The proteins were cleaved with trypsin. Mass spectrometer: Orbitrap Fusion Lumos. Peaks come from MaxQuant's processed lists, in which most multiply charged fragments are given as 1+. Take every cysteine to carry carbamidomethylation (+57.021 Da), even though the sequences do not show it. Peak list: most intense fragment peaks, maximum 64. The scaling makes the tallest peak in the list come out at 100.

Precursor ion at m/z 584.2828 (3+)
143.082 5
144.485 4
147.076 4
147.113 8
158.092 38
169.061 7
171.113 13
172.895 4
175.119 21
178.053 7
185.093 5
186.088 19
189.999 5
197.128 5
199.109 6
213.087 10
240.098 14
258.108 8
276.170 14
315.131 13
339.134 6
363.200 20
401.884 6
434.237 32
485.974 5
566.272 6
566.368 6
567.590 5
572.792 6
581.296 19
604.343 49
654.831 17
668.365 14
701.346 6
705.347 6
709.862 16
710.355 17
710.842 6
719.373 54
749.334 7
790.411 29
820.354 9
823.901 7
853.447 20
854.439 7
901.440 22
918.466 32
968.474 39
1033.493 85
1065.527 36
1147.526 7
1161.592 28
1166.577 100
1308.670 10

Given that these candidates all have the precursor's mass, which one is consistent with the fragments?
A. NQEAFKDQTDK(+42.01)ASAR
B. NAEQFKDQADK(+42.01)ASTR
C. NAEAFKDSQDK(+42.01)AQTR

Best fit: B
Matched ions (b and y): 8 for A, 15 for B and 4 for C.

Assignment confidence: 0.90
Fragment ions: a2+ at 158.092 | b2-NH3+ at 169.061 | y1+ at 175.119 | b2+ at 186.088 | internal EQ-H2O at 240.098 | internal EQ at 258.108 | y2+ at 276.170 | b3+ at 315.131 | y3+ at 363.200 | y4+ at 434.237 | y10-NH3++ at 572.792 | y10++ at 581.296 | y5+ at 604.343 | y11++ at 654.831 | y12-H2O++ at 709.862 | y12-NH3++ at 710.355 | y6+ at 719.373 | y7+ at 790.411 | y8-NH3+ at 901.440 | y8+ at 918.466 | y9+ at 1033.493 | y10+ at 1161.592 | y11+ at 1308.670